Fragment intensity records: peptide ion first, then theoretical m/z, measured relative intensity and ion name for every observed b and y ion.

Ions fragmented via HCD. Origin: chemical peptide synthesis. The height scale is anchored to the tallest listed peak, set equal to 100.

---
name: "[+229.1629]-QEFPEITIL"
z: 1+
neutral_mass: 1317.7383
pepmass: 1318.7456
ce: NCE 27
peakList:
  358.229: 11  # b1
  487.271: 37  # b2
  634.340: 100  # b3
  685.413: 9  # y6
  731.393: 4  # b4
  860.435: 40  # b5
  973.519: 68  # b6
  1074.567: 42  # b7
  1187.651: 52  # b8

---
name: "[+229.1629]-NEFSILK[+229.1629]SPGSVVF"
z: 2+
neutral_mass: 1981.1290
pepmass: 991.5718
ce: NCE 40
peakList:
  166.086: 5  # y1
  265.155: 6  # y2
  344.213: 64  # b1
  473.256: 88  # b2
  605.329: 9  # y6
  620.324: 49  # b3
  645.895: 68  # b7++
  707.356: 100  # b4
  766.448: 34  # b10++
  809.964: 64  # b11++
  820.440: 67  # b5
  859.498: 19  # b12++
  909.032: 4  # b13++
  933.524: 45  # b6
  1049.619: 11  # y8
  1162.703: 5  # y9
  1290.782: 5  # b7
  1377.814: 3  # b8

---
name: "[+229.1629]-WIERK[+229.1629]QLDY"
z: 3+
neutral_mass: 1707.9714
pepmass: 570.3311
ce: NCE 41
peakList:
  182.081: 27  # y1
  297.108: 16  # y2
  407.742: 11  # b4++
  416.250: 100  # b1
  526.309: 16  # y6++
  529.334: 98  # b2
  586.371: 32  # b5++
  590.830: 6  # y7++
  647.372: 20  # y8++
  650.401: 23  # b6++
  658.376: 58  # b3
  814.477: 38  # b4
  895.509: 22  # y5

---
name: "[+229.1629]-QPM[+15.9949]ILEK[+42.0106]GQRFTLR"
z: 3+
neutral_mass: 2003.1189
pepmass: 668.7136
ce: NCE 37
peakList:
  120.081: 3  # Imm-F
  175.119: 61  # y1
  288.203: 6  # y2
  346.714: 2  # y5++
  358.229: 100  # b1
  389.251: 5  # y3
  410.743: 1  # y6++
  439.254: 3  # y7++
  455.282: 2  # b2
  524.307: 41  # y8++
  536.319: 12  # y4
  588.828: 3  # y9++
  602.317: 10  # b3
  645.370: 5  # y10++
  701.912: 9  # y11++
  715.401: 10  # b4
  734.911: 1  # b10++
  823.956: 5  # y13++
  828.485: 3  # b5
  858.969: 2  # b12++
  915.511: 2  # b13++
  957.528: 3  # b6
  1047.606: 2  # y8

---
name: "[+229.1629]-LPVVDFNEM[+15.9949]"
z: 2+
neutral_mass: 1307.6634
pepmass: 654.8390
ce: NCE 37
peakList:
  166.053: 38  # y1
  295.096: 4  # y2
  343.254: 57  # b1
  409.139: 2  # y3
  440.307: 8  # b2
  539.375: 50  # b3
  638.444: 29  # b4
  753.471: 100  # b5
  900.539: 16  # b6
  1014.582: 14  # b7
  1143.625: 5  # b8

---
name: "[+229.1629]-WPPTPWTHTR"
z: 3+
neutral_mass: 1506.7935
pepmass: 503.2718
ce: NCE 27
peakList:
  175.119: 3  # y1
  207.116: 2  # y3++
  276.167: 4  # y2
  350.680: 1  # y5++
  399.206: 100  # y6++
  413.226: 13  # y3
  416.250: 30  # b1
  513.302: 9  # b2
  514.273: 39  # y4
  546.783: 3  # y9++
  700.353: 22  # y5
  711.403: 46  # b4
  797.405: 62  # y6
  898.453: 3  # y7
  995.506: 1  # y8

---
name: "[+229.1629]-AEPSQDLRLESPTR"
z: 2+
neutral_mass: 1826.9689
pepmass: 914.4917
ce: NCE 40
peakList:
  175.119: 59  # y1
  301.207: 63  # b1
  373.219: 12  # y3
  430.250: 100  # b2
  460.251: 52  # y4
  486.285: 23  # y8++
  527.303: 6  # b3
  589.294: 8  # y5
  614.335: 8  # b4
  684.870: 8  # b10++
  699.870: 31  # y12++
  702.378: 15  # y6
  742.393: 11  # b5
  827.436: 10  # b13++
  857.420: 69  # b6
  970.504: 7  # b7
  971.563: 20  # y8
  1368.732: 6  # b10
  1398.734: 6  # y12

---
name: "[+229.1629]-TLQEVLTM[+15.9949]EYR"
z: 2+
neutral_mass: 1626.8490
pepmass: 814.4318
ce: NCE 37
peakList:
  175.119: 56  # y1
  331.218: 61  # b1
  338.182: 99  # y2
  444.302: 34  # b2
  467.225: 10  # y3
  572.361: 37  # b3
  701.403: 100  # b4
  800.472: 76  # b5
  913.556: 39  # b6
  927.460: 4  # y7
  1014.603: 22  # b7
  1184.562: 3  # y9
  1290.681: 4  # b9
  1453.745: 2  # b10

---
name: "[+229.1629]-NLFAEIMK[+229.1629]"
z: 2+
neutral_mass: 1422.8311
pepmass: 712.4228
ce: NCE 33
peakList:
  344.213: 88  # b1
  376.276: 100  # y1
  457.297: 91  # b2
  507.316: 62  # y2
  604.366: 63  # b3
  620.400: 54  # y3
  675.403: 46  # b4
  749.443: 39  # y4
  804.445: 70  # b5
  820.480: 68  # y5
  917.529: 44  # b6
  967.548: 63  # y6
  1048.570: 20  # b7
  1080.632: 27  # y7

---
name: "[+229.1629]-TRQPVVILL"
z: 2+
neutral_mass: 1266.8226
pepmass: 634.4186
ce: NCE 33
peakList:
  132.102: 2  # y1
  245.186: 19  # y2
  358.270: 1  # y3
  406.253: 15  # b5++
  455.787: 52  # b6++
  487.319: 2  # b2
  512.329: 100  # b7++
  568.871: 82  # b8++
  615.378: 2  # b3
  811.499: 4  # b5
  910.567: 14  # b6
  1023.651: 14  # b7
  1136.735: 1  # b8

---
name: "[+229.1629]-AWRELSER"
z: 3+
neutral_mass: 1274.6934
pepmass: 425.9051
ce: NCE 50
peakList:
  175.119: 100  # y1
  301.207: 69  # b1
  304.162: 9  # y2
  322.198: 14  # b3++
  386.719: 5  # b4++
  391.194: 23  # y3
  443.261: 1  # b5++
  487.287: 17  # b2
  633.320: 13  # y5

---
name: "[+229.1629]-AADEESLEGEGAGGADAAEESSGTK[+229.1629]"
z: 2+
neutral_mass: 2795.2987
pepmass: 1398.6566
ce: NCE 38
peakList:
  301.207: 26  # b1
  372.244: 26  # b2
  376.276: 48  # y1
  477.323: 18  # y2
  487.271: 100  # b3
  534.345: 24  # y3
  616.314: 40  # b4
  621.377: 36  # y4
  708.409: 39  # y5
  745.357: 60  # b5
  832.389: 46  # b6
  837.452: 37  # y6
  945.473: 34  # b7
  966.494: 19  # y7
  1037.531: 23  # y8
  1074.515: 44  # b8
  1108.568: 40  # y9
  1131.537: 15  # b9
  1223.595: 14  # y10
  1260.579: 28  # b10
  1294.632: 9  # y11
  1317.601: 14  # b11
  1351.654: 11  # y12
  1408.675: 9  # y13
  1479.712: 8  # y14
  1536.734: 13  # y15
  1722.798: 8  # y17